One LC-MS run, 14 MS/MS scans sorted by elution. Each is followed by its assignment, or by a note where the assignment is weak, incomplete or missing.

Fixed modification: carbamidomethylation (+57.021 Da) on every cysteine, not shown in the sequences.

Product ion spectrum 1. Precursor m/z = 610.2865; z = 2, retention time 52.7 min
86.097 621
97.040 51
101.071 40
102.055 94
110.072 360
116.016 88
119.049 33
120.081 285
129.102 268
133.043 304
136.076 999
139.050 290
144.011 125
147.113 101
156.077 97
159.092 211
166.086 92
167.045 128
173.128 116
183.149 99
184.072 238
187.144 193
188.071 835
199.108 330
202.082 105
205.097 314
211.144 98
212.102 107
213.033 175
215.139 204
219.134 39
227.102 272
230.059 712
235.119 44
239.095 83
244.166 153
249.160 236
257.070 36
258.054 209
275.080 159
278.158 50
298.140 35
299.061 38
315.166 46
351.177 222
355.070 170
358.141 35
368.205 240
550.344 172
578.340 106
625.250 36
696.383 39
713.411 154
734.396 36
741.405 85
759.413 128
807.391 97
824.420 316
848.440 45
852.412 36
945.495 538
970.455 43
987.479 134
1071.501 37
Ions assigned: {"y1 +W": 205.10, "y5": 734.40, "y6 +N": 848.44, "y7 +P": 945.50, "b2 +CN": 275.08, "b7": 852.41, "b2-H2O": 257.07, "b2-NH3": 258.05, "b5-NH3": 625.25, "a1": 133.04, "a7": 824.42, "int PNR": 368.21, "int PNRPI": 578.34, "int PNRPIY": 741.41, "imm(L/I)": 86.10, "imm(Y)": 136.08, "imm(W)": 159.09}
Candidate sequences:
1) CNPNRPIYW, probability 0.85
2) something unlisted, probability 0.15
Mods: only the fixed ones
Formula: C55H78N16O14S
From protein: Flavohemoprotein (YHB1, P39676)
Residues: 297-305
Neutral mass: 1218.558 Da
Residues whose order the peaks leave open: C1-N2, R5-I7

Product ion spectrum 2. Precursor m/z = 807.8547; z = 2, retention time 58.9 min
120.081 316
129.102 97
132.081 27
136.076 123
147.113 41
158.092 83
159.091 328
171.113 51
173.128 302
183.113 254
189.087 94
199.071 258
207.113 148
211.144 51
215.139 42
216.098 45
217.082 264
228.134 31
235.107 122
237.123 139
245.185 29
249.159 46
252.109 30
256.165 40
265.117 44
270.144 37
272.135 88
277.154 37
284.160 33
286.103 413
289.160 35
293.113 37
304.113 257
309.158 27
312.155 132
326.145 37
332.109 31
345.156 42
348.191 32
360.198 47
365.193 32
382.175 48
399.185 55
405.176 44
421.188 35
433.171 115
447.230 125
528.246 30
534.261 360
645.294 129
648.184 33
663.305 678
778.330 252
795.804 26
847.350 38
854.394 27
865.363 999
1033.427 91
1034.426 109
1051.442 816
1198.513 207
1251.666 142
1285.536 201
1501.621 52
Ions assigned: {"y2 +NR": 289.16, "y3 +A": 360.20, "y4 +S": 447.23, "y5 +S": 534.26, "y6 +E": 663.31, "y7 +D": 778.33, "y8 +S": 865.36, "y9 +W": 1051.44, "y10 +F": 1198.51, "y11 +S": 1285.54, "y13 +SE": 1501.62, "y1-NH3": 158.09, "y2-NH3": 272.14, "y6-H2O": 645.29, "y8-H2O": 847.35, "y9-H2O": 1033.43, "b2-H2O": 183.11, "b3-H2O": 312.16, "b4-H2O": 399.19, "a2": 173.13, "int SE-CO": 189.09, "int SE-H2O": 199.07, "int SF-CO": 207.11, "int SE": 217.08, "int SF": 235.11, "int SES-H2O": 286.10, "int SES": 304.11, "int SDE": 332.11, "int SFW": 421.19, "imm(F)": 120.08, "imm(W)": 159.09, "y9-H2O iso1": 1034.43}
Candidate sequences:
1) ISESFWSDESSANR, probability 0.99
Mods: none
Formula: C68H99N19O27
From protein: Homocysteine S-methyltransferase 2 (SAM4, Q08985)
Residues: 46-59
Neutral mass: 1613.695 Da
Residues whose order the peaks leave open: S2-E3, N13-R14

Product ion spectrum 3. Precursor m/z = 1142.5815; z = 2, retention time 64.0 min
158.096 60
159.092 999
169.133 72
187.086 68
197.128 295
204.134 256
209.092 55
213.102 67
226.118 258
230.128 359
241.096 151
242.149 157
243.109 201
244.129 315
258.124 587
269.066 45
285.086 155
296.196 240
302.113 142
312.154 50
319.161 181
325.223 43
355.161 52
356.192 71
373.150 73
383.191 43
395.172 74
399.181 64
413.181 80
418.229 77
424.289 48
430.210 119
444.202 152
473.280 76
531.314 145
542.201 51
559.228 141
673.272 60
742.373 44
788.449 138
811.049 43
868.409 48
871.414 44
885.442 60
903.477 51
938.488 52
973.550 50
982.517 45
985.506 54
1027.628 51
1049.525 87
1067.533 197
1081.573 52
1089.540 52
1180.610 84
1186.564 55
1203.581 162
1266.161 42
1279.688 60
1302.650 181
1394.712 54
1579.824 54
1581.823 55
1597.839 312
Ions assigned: {"y2 +GK": 204.13, "y3 +D": 319.16, "y4 +V": 418.23, "y5 +I": 531.31, "y7 +KE": 788.45, "y8 +D": 903.48, "y10 +GE": 1089.54, "y11 +N": 1203.58, "y12 +V": 1302.65, "y15 +PVV": 1597.84, "b2 +WA": 258.12, "b3 +W": 444.20, "b4 +D": 559.23, "b8": 982.52, "b9 +V": 1081.57, "y11-NH3": 1186.56, "y15-H2O": 1579.82, "a2": 230.13, "int PV-CO": 169.13, "int PV": 197.13, "int DK": 244.13, "int PVV": 296.20, "int WD": 302.11, "int KPV": 325.22, "int AWD": 373.15, "int KPVV": 424.29, "int WDK": 430.21, "imm(W)": 159.09}
Candidate sequences:
1) WAWDKPVVVNGEDKEIVDGK, probability 0.99
Mods: none
Formula: C104H158N26O32
From protein: Elongation factor 1-gamma 2 (TEF4, P36008)
Residues: 390-409
Neutral mass: 2283.148 Da
Residues whose order the peaks leave open: W1-A2, P6-V8, G11-E12, K14-E15, G19-K20

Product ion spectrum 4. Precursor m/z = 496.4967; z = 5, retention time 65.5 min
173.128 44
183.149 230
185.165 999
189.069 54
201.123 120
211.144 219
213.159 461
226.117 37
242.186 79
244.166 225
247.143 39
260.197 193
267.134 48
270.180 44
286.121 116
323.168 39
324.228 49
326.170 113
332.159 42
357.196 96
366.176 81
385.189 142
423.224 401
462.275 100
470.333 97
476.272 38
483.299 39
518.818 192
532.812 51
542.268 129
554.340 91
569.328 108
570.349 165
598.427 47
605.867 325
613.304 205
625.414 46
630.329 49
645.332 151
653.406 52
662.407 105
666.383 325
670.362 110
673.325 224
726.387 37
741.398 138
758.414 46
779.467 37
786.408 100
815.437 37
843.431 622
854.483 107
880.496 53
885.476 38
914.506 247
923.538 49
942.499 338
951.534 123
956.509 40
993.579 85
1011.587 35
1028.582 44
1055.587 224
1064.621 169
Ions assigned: {"y2 +LK": 260.20, "y4 +PL": 470.33, "y5 +K": 598.43, "y11++": 570.35, "y12++ +A": 605.87, "y13++ +I": 662.41, "b2 +VI": 213.16, "b8": 786.41, "b9 +V": 885.48, "b11 +IG": 1055.59, "y2-H2O": 242.19, "y13-H2O++": 653.41, "a2": 185.17, "a8": 758.41, "int GVI": 270.18, "int PLL": 324.23}
Candidate sequences:
1) VISSDARGVIGVIAGGGRVDKPLLK with an M+1 precursor, probability 0.90
Mods: none
Formula: C109H193N33O32
From protein: Large ribosomal subunit protein uL2B (RPL2B, P0CX46)
Residues: 157-181
Neutral mass: 2477.447 Da (M+1 peak)
Residues whose order the peaks leave open: V1-I2, S3-G8, I10-G11, G15-D20, P22-L23, L24-K25

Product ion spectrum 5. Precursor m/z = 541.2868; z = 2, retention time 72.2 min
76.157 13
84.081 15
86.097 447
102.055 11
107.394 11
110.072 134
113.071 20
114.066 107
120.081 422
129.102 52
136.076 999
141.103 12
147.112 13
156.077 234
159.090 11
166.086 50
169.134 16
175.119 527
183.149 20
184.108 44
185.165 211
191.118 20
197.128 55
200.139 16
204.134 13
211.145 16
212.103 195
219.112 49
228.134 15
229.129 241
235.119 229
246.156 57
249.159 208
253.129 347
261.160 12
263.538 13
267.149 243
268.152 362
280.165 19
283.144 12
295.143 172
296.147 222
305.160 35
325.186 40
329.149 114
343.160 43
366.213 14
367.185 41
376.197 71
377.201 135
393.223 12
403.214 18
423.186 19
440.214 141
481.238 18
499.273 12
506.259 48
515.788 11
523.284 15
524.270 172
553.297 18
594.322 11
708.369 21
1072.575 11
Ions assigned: {"y1 +H": 156.08, "y2 +P": 253.13, "y3 +L": 366.21, "y4 +D": 481.24, "y5 +I": 594.32, "y6 +N": 708.37, "y7++ +P": 403.21, "y2-H2O": 235.12, "a2": 249.16, "int LPN": 325.19, "int NID": 343.16, "int PNID": 440.21, "int PNIDL": 553.30, "imm(L/I)": 86.10, "imm(H)": 110.07, "imm(Y)": 136.08}
Candidate sequences:
1) YLPNIDLPH, probability 0.95
Mods: none
Formula: C51H76N12O14
From protein: Glycerol-3-phosphate dehydrogenase [NAD(+)] 2, mitochondrial (GPD2, P41911)
Residues: 144-152
Neutral mass: 1080.559 Da
Residues whose order the peaks leave open: Y1-L2

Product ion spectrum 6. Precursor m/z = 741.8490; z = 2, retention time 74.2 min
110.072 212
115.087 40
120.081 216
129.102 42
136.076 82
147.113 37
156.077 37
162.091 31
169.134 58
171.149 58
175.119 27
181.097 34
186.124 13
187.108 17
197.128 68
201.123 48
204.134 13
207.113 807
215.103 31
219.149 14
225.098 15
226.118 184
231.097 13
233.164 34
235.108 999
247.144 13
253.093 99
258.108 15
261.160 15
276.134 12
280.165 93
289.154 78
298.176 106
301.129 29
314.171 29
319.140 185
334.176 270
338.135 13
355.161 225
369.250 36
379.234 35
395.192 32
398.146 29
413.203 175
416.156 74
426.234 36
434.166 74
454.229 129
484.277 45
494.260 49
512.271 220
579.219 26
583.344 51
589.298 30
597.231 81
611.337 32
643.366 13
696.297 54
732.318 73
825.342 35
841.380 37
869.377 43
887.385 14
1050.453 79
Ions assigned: {"y2 +HY": 319.14, "y3 +D": 434.17, "y4 +Y": 597.23, "y5 +V": 696.30, "y6 +E": 825.34, "y8 +PQ": 1050.45, "b2 +SF": 235.11, "b3 +V": 334.18, "y2-H2O": 301.13, "y3-H2O": 416.16, "y4-H2O": 579.22, "a2": 207.11, "int VP-CO": 169.13, "int VP": 197.13, "int FV-CO": 219.15, "int DH-CO": 225.10, "int PQ": 226.12, "int FV": 247.14, "int DH": 253.09, "int QE": 258.11, "int PQE": 355.16, "int VPQE": 454.23, "int PQEVYD": 732.32, "imm(H)": 110.07, "imm(F)": 120.08, "imm(Y)": 136.08}
Candidate sequences:
1) SFVVPQEVYDHY, probability 0.99
Mods: none
Formula: C70H95N15O21
From protein: Transketolase 1 (TKL1, P23254)
Residues: 286-297
Neutral mass: 1481.683 Da
Residues whose order the peaks leave open: S1-F2, P5-Q6, H11-Y12

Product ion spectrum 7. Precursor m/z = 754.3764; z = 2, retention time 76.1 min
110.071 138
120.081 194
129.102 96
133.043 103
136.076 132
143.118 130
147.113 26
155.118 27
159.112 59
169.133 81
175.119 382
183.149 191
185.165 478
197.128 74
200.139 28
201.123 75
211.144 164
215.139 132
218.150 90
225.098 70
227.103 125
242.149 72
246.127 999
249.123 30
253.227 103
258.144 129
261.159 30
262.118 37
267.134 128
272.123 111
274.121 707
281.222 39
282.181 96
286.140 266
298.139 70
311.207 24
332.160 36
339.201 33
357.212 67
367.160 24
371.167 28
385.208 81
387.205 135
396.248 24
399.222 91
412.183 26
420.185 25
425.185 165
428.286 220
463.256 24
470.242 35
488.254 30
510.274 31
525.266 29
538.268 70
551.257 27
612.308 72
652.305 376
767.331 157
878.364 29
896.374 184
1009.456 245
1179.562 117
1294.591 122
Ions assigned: {"y1 +R": 175.12, "y4 +NFD": 551.26, "y5 +T": 652.31, "y6 +D": 767.33, "y7 +E": 896.37, "y8 +L": 1009.46, "y10 +GL": 1179.56, "y11 +D": 1294.59, "b4": 385.21, "y3-NH3": 420.19, "y7-H2O": 878.36, "a2": 185.17, "a4": 357.21, "int VDG": 272.12, "int DGL": 286.14, "int DGLL": 399.22, "imm(F)": 120.08}
Candidate sequences:
1) IVDGLLEDTNFDR with an M+1 precursor, probability 0.99
Mods: none
Formula: C65H103N17O24
From protein: Calcineurin subunit B (CNB1, P25296)
Residues: 8-20
Neutral mass: 1506.738 Da (M+1 peak)
Residues whose order the peaks leave open: I1-V2, N10-D12

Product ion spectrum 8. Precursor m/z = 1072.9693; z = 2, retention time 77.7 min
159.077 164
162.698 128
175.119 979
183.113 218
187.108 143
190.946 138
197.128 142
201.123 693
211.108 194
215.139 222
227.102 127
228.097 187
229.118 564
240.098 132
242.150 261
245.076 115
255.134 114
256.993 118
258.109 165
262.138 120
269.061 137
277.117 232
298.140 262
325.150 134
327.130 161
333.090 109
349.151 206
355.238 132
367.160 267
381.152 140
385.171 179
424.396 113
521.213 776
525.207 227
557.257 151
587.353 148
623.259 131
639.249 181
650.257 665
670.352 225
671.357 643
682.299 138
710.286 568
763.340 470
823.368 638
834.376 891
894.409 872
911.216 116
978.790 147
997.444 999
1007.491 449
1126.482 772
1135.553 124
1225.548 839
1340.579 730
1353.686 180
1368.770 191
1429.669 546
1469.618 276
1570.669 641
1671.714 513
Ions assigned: {"y1 +R": 175.12, "y4 +CAD": 521.21, "y5 +E": 650.26, "y6 +I": 763.34, "y7 +A": 834.38, "y8 +Y": 997.44, "y9 +E": 1126.48, "y10 +V": 1225.55, "y11 +D": 1340.58, "y12 +E": 1469.62, "y13 +T": 1570.67, "y14 +T": 1671.71, "b2 +EV": 229.12, "b2-H2O": 211.11, "b3-H2O": 298.14, "b4-H2O": 385.17, "b6-H2O": 557.26, "a2": 201.12, "int SA": 159.08, "int VS": 187.11, "int ED": 245.08}
Candidate sequences:
1) EVSSATTEDVEYAIECADR, probability 0.99
Mods: only the fixed ones
Formula: C87H137N23O38S
From protein: Magnesium-activated aldehyde dehydrogenase, cytosolic (ALD6, P54115)
Residues: 56-74
Neutral mass: 2143.924 Da
Residues whose order the peaks leave open: E1-V2, S3-A5, C16-D18

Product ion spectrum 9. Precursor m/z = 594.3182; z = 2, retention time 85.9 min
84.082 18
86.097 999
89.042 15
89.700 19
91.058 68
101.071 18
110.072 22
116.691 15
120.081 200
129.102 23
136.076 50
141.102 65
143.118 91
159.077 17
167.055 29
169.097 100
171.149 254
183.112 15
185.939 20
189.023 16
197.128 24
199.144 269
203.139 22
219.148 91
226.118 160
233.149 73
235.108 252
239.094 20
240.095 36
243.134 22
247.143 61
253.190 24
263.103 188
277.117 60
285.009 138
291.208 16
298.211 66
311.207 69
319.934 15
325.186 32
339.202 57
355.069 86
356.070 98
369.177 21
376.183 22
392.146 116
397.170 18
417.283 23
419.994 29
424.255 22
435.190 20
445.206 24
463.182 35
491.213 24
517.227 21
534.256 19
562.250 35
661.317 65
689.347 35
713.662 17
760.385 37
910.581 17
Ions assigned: {"y2 +IA": 203.14, "b2 +VV": 199.14, "b3 +V": 298.21, "b6 +FED": 689.35, "b7 +A": 760.39, "a2": 171.15, "int AP-CO": 141.10, "int AP": 169.10, "int VF-CO": 219.15, "int PAG": 226.12, "int VF": 247.14, "int FE": 277.12, "int PAGI": 339.20, "int VFE": 376.18, "int FED": 392.15, "int FEDA": 463.18, "int VFED": 491.21, "imm(L/I)": 86.10, "imm(F)": 120.08}
Candidate sequences:
1) VVVFEDAPAGIA, probability 0.60
2) something unlisted, probability 0.40
Neutral mass: 1186.622 Da

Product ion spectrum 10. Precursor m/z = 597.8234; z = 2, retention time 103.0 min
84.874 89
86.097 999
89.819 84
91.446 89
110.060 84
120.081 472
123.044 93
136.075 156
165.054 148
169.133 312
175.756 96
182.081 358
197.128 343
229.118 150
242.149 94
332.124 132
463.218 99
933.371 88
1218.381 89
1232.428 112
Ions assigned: {"y1 +Y": 182.08, "b2 +ID": 229.12, "b4 +SF": 463.22, "int PV-CO": 169.13, "int PV": 197.13, "int IQ": 242.15, "imm(L/I)": 86.10, "imm(F)": 120.08, "imm(Y)": 136.08}
Candidate sequences:
1) IDSFIQPVIY, probability 0.80
2) something unlisted, probability 0.20
Neutral mass: 1193.632 Da

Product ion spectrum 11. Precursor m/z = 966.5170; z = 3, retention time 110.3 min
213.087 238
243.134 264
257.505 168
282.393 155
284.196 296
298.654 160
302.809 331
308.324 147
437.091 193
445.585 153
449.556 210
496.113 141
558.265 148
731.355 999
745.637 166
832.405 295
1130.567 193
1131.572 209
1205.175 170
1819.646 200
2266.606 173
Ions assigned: {"y6": 731.36, "y7 +T": 832.41, "b3 +IAV": 284.20, "b11": 1130.57, "b11 iso1": 1131.57}
Candidate sequences:
1) IAVIADEDTTTGLLLAGIGQITPETQEK, probability 0.60
2) something unlisted, probability 0.40
Neutral mass: 2896.529 Da

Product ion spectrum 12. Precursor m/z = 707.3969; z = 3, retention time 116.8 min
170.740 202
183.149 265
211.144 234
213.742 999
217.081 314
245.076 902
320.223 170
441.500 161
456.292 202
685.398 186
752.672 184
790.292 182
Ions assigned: {"y4": 456.29, "y6 +TQ": 685.40, "b2 +DE": 245.08, "a2": 217.08, "int PI-CO": 183.15, "int PI": 211.14}
Candidate sequences:
1) DEVVPIVIQIVNDTQPAIR with an M+1 precursor, probability 0.60
2) something unlisted, probability 0.40
Neutral mass: 2119.169 Da (M+1 peak)

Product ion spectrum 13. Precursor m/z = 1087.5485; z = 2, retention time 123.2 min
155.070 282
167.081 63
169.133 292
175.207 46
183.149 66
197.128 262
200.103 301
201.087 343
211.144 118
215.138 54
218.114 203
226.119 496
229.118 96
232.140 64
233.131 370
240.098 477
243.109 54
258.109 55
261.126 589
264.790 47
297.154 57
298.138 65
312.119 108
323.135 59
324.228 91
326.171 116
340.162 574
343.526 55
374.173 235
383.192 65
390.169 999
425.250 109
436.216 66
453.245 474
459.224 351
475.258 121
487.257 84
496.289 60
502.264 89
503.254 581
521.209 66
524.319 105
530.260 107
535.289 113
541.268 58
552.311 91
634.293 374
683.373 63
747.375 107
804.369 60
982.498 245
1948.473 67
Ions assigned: {"y2 +QA": 218.11, "b2 +M(ox)I": 261.13, "b3 +E": 390.17, "b4 +I": 503.25, "b5 +M": 634.29, "b6 +L": 747.38, "y2-H2O": 200.10, "y2-NH3": 201.09, "b2-CH4SO": 197.13, "b3-CH4SO": 326.17, "a2": 233.13, "a4": 475.26, "int APQ": 297.15, "int PQN": 340.16, "int EIM": 374.17, "int PQNL": 453.25, "int PVFD": 459.22, "int IEIM": 487.26, "int PVFDA": 530.26, "int PQNLV": 552.31}
Candidate sequences:
1) M(ox)IEIMLPVFDAPQNLVEQA, probability 0.80
2) something unlisted, probability 0.20
Neutral mass: 2173.082 Da

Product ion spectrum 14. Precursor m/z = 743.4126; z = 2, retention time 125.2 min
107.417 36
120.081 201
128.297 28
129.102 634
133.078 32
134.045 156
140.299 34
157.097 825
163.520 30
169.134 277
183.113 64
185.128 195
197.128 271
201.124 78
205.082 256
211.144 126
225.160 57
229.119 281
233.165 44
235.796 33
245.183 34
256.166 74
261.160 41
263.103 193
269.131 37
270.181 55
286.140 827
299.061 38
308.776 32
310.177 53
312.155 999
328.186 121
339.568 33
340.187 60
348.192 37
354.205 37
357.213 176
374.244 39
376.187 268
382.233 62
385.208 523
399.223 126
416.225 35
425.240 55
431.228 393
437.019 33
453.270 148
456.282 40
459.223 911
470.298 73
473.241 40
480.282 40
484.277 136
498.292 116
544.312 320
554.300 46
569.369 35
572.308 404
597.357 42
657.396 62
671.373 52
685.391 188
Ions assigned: {"y1 +D": 134.05, "y2 +A": 205.08, "b2 +GV": 157.10, "b3 +E": 286.14, "b4 +V": 385.21, "b5 +V": 484.28, "b6 +L": 597.36, "a2": 129.10, "a4": 357.21, "a5": 456.28, "a6": 569.37, "int VEV-H2O": 310.18, "int PVD": 312.16, "int VEV": 328.19, "int FII": 374.24, "int DFI": 376.19, "int LPVD": 425.24, "int PVDF": 459.22, "int PVDFI": 572.31, "int PVDFII": 685.39, "imm(F)": 120.08}
Candidate sequences:
1) GVEVVLPVDFIIAD, probability 0.98
Mods: none
Formula: C70H112N14O21
From protein: Phosphoglycerate kinase (PGK1, P00560)
Residues: 275-288
Neutral mass: 1484.811 Da
Residues whose order the peaks leave open: G1-V2, P7-I12

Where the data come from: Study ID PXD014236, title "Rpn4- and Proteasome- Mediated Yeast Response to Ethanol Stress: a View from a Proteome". Organism of origin: Saccharomyces cerevisiae. The sample: medium: YPD. The enzyme used for digestion was trypsin. What were the spectra measured on? Q Exactive HF.